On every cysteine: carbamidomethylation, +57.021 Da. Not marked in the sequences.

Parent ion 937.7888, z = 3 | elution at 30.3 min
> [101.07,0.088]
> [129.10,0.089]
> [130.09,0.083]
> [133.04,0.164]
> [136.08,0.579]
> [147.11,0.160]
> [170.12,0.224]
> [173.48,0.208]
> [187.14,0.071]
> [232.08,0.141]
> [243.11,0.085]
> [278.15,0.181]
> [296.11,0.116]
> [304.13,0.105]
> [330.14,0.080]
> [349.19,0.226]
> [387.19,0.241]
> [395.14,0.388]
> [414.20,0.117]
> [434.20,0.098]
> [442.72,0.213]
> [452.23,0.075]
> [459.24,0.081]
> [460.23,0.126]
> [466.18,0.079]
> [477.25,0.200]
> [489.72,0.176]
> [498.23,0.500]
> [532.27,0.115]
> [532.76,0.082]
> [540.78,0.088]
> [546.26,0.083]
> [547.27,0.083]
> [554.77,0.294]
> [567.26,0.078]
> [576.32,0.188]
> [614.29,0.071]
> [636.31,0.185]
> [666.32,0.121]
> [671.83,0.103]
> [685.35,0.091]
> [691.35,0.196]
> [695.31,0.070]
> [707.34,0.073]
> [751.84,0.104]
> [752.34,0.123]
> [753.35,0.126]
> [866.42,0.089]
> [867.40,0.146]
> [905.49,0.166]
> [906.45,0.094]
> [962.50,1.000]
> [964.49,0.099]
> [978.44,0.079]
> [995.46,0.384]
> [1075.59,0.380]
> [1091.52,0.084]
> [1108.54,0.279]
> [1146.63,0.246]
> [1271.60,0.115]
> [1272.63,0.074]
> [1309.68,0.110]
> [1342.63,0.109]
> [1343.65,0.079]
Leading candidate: KDHADVSNQLYACYAIGK[+86.0368]DVQAMK - 90%
Modifications: hydroxyisobutyrylation on K18
Calculated mass: 2810.3367 Da
Error: +2.8 ppm
Matched intensity: 82%
Bonds covered: 20 of 23
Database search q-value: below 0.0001
Source protein: V-type proton ATPase subunit B, brain isoform (Atp6v1b2, P62814)
Residues: 413-436
Species: Mus musculus
Neutral mass: 2810.345 Da
Marked peaks:
> [101.07,0.088] (imm. Q)
> [129.10,0.089] (y1-H2O)
> [130.09,0.083] (y1-NH3)
> [133.04,0.164] (imm. C(cam))
> [136.08,0.579] (imm. Y)
> [147.11,0.160] (y1)
> [170.12,0.224] (unknown)
> [173.48,0.208] (unknown)
> [187.14,0.071] (unknown)
> [232.08,0.141] (int AC)
> [243.11,0.085] (int NQ)
> [278.15,0.181] (y2)
> [296.11,0.116] (unknown)
> [304.13,0.105] (unknown)
> [330.14,0.080] (int SNQ)
> [349.19,0.226] (y3)
> [387.19,0.241] (int GK[+86.0368]D)
> [395.14,0.388] (int YAC)
> [414.20,0.117] (int DVQA)
> [434.20,0.098] (b8(2+))
> [442.72,0.213] (unknown)
> [452.23,0.075] (b4)
> [459.24,0.081] (y4-H2O)
> [460.23,0.126] (y4-NH3)
> [466.18,0.079] (int ACYA)
> [477.25,0.200] (y4)
> [489.72,0.176] (b9-NH3(2+))
> [498.23,0.500] (b9(2+))
> [532.27,0.115] (unknown)
> [532.76,0.082] (unknown)
> [540.78,0.088] (unknown)
> [546.26,0.083] (b10-NH3(2+))
> [547.27,0.083] (unknown)
> [554.77,0.294] (b10(2+))
> [567.26,0.078] (b5)
> [576.32,0.188] (y5)
> [614.29,0.071] (unknown)
> [636.31,0.185] (b11(2+))
> [666.32,0.121] (b6)
> [671.83,0.103] (b12(2+))
> [685.35,0.091] (unknown)
> [691.35,0.196] (y6)
> [695.31,0.070] (unknown)
> [707.34,0.073] (unknown)
> [751.84,0.104] (b13(2+))
> [752.34,0.123] (b13(2+) isotope)
> [753.35,0.126] (b7)
> [866.42,0.089] (unknown)
> [867.40,0.146] (b8)
> [905.49,0.166] (y7)
> [906.45,0.094] (unknown)
> [962.50,1.000] (y8)
> [964.49,0.099] (y16-NH3(2+))
> [978.44,0.079] (b9-NH3)
> [995.46,0.384] (b9)
> [1075.59,0.380] (y9)
> [1091.52,0.084] (b10-NH3)
> [1108.54,0.279] (b10)
> [1146.63,0.246] (y10)
> [1271.60,0.115] (b11)
> [1272.63,0.074] (unknown)
> [1309.68,0.110] (y11)
> [1342.63,0.109] (b12)
> [1343.65,0.079] (unknown)

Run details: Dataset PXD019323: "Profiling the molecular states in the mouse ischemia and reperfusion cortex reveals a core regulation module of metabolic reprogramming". Source species: Mus musculus. The protease here was trypsin. Acquired on Q Exactive Plus with HCD.